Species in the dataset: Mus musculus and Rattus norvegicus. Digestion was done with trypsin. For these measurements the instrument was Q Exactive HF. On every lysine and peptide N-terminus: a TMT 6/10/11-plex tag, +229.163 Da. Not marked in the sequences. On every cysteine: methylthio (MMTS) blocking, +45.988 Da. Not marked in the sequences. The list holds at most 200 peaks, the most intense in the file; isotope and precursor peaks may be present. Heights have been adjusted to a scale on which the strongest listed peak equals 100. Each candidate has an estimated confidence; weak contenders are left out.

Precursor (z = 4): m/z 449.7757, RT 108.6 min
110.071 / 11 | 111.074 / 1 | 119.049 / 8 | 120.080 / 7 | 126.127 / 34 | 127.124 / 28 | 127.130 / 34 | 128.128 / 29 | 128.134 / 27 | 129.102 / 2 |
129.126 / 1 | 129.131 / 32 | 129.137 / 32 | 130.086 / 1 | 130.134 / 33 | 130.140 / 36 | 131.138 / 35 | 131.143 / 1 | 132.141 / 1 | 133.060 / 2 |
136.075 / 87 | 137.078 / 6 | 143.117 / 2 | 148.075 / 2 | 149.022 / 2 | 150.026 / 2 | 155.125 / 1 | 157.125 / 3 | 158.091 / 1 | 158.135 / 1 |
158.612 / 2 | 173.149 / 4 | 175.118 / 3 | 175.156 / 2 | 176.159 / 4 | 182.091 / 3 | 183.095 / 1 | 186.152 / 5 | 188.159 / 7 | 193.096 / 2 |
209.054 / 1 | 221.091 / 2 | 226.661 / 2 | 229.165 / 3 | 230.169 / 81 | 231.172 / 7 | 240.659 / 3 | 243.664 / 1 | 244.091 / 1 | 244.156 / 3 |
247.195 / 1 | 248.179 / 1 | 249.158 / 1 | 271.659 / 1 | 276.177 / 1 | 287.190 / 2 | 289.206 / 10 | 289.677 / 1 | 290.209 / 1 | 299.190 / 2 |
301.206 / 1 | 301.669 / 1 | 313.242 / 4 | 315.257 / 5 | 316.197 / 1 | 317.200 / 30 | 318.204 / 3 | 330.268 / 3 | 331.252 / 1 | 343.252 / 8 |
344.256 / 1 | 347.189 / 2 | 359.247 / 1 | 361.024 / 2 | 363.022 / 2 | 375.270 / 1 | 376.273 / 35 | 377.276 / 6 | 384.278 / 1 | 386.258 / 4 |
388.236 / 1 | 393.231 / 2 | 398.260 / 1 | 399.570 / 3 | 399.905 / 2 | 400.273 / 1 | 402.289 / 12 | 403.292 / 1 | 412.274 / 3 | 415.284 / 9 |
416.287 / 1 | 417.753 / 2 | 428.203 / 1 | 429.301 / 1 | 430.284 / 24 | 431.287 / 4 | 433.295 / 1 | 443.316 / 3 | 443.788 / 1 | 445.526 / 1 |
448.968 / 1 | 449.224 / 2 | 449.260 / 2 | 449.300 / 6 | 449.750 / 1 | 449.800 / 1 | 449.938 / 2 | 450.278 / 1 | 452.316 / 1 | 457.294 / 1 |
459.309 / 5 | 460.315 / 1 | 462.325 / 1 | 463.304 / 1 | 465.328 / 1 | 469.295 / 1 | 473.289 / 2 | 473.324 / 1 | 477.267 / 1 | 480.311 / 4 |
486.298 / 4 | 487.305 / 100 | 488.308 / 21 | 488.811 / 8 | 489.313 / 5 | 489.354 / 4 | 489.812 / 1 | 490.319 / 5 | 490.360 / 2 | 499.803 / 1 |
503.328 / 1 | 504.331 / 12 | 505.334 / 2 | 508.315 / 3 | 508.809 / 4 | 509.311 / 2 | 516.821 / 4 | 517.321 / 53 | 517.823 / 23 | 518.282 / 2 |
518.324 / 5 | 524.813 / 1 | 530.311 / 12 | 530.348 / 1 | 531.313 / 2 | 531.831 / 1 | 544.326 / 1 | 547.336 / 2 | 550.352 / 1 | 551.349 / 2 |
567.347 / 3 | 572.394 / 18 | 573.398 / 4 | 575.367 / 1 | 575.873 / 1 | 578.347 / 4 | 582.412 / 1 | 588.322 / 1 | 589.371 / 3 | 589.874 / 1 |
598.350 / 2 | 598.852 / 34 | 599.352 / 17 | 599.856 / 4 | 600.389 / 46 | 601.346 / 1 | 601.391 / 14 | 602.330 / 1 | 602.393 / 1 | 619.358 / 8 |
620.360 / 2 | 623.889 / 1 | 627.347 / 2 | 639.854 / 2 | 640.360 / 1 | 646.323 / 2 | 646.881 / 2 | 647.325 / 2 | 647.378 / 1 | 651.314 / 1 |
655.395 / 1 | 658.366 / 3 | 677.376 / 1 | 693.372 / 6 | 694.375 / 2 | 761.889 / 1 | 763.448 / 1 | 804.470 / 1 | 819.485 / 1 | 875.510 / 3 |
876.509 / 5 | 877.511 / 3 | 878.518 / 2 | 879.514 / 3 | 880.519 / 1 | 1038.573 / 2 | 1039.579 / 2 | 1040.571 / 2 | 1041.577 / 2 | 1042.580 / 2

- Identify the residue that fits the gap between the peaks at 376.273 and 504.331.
  The spacing comes out at 128.058. That corresponds to glutamine (Q), residue mass 128.059.

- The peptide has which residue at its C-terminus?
  K (lysine).

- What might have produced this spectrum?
  1. SLGLYGKDQK (prob. 99%)

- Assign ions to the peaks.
  b3: 487.305
immonium Y: 136.075
intact tag: 230.169
y5^2: 517.321
b4: 600.389
reporter ion: 130.140
reporter ion: 131.138
y1: 376.273
y6^2: 598.852
reporter ion: 127.130
reporter ion: 126.127
reporter ion: 130.134
reporter ion: 129.137
reporter ion: 129.131
b1: 317.200
reporter ion: 128.128
reporter ion: 127.124
reporter ion: 128.134
b2: 430.284
y5^2 M+1: 517.823
b3 M+1: 488.308
a4: 572.394
y6^2 M+1: 599.352
b4 M+1: 601.391
a2: 402.289
y2: 504.331
int GKD: 530.311
a1: 289.206
int GK: 415.284
y3: 619.358
intact tag M+1: 231.172
y1 M+1: 377.276
immonium Y M+1: 137.078
int YGKD: 693.372
a3: 459.309
b3 M+2: 489.313
y5^2 M+2: 518.324
a4 M+1: 573.398
y6^2 M+2: 599.856
y5-NH3^2: 508.809
int YGK: 578.347
b2 M+1: 431.287
y5-H2O^2: 508.315
b1 M+1: 318.204
y2-NH3^2: 244.156
int GKDQ: 658.366
b2-H2O: 412.274
y6^3: 399.570
b7^2: 589.371
int YG: 221.091
int KD: 473.289
b8^2: 646.881
int YGKD M+1: 694.375
y6^3 M+1: 399.905
y2 M+1: 505.334
y3 M+1: 620.360
y5-NH3^2 M+1: 509.311
int YG-CO: 193.096
int GKD M+1: 531.313
a2 M+1: 403.292
b4 M+2: 602.393
reporter ion M+1: 132.141
b3-H2O: 469.295
a1 M+1: 290.209
y3-NH3: 602.330
int GK M+1: 416.287
reporter ion: 131.143
b8^2 M+1: 647.378
y3-H2O: 601.346
y7^2: 655.395
b5: 763.448
reporter ion: 129.126
b7^2 M+1: 589.874
int DQ: 244.091
y1-NH3: 359.247
a3 M+1: 460.315
y3-NH3^2: 301.669

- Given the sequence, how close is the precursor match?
  Calculation gives m/z 449.7776, hence an error of -4.2 ppm.

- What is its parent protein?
  Glutathione S-transferase P (Gstp1, P04906, Rattus norvegicus), residues 76 to 85; number of other genes with the same peptide: 1.